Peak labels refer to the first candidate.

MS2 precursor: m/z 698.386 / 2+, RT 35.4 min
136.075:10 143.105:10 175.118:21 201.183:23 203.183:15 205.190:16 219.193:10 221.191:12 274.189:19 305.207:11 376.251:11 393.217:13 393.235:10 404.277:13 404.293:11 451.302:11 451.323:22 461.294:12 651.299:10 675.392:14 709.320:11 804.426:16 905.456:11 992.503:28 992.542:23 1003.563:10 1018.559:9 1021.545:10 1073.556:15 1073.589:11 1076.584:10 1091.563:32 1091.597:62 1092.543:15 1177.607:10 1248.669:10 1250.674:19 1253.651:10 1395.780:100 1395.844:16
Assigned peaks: y1 +R (175.118), y3 +FA (393.217), y7 (709.320), y10 +GIL (992.503), b1 +(itraq8)-V (404.277), b2 +G (461.294), b8 (1003.563), precursor (1395.780), tag ion (305.207)
Candidate sequences:
#1 (itraq8)-VGILGSGDFAR (90%)
Formula: C55[13C]7H102N17[15N]O18
Intensity explained: 31%
Bond coverage: 5 of 10
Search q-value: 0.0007
Protein: STEAP3 metalloreductase (STEAP3, A0ABI7WLR3)
Observed mass: 1394.757 Da
Order taken from the database: G5-D8, F9-A10

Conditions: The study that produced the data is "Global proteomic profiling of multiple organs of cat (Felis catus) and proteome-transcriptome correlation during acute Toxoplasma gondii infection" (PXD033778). Biological source: Felis catus. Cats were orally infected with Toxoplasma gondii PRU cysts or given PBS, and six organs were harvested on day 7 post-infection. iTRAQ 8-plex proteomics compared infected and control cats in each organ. The sample: time: 7 days post-infection. The peptides come from proteins digested with trypsin. Note that the instrument was TripleTOF 5600.